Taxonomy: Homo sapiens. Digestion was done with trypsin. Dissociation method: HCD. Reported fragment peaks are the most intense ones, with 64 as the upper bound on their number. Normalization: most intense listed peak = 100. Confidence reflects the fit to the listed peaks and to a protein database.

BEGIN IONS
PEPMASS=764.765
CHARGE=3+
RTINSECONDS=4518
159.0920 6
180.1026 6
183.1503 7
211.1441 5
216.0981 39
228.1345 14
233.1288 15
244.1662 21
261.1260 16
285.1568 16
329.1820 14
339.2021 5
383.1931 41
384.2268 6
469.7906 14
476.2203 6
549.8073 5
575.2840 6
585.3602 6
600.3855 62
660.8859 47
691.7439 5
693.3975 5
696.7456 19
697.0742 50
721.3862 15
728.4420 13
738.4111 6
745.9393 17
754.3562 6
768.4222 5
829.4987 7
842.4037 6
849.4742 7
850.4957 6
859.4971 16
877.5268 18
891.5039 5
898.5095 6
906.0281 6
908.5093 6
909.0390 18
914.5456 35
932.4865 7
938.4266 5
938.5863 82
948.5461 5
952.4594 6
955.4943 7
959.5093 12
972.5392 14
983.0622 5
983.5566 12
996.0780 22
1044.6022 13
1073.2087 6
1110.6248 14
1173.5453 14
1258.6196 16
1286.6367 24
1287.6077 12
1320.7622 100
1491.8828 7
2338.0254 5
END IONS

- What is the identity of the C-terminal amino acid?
  Lysine (K).

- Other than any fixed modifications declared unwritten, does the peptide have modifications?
  Yes, it carries oxidation on M4.

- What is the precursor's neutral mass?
  2291.273 Da, i.e. (m/z − 1.00728) × 3.

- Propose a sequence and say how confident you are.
  - TNLM(+15.99)VNLGIPLGDPLQPTRVK | 99%

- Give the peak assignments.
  [(600.3855, "y5"), (728.4420, "y6"), (938.5863, "y8"), (469.7906, "y8^2"), (1110.6248, "y10"), (1320.7622, "y12"), (660.8859, "y12^2"), (745.9393, "y14^2"), (859.4971, "y16^2"), (909.0390, "y17^2"), (216.0981, "b2"), (329.1820, "b3"), (476.2203, "b4"), (575.2840, "b5"), (850.4957, "y16-H2O^2"), (738.4111, "b7-CH4SO"), (842.4037, "b8-NH3"), (955.4943, "b9-NH3"), (183.1503, "int(IP-CO)"), (211.1441, "int(IP)"), (228.1345, "int(NL)"), (261.1260, "int(LM(+15.99))"), (285.1568, "int(NLG)"), (339.2021, "int(PLQ)"), (383.1931, "int(PLGD)"), (384.2268, "int(VNLG)")]

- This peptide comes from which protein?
  Centromere protein C (CENPC, Q03188), residues 808 to 828.

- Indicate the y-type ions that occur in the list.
  y5, y6, y8, y10, y12, y14, y16 and y17.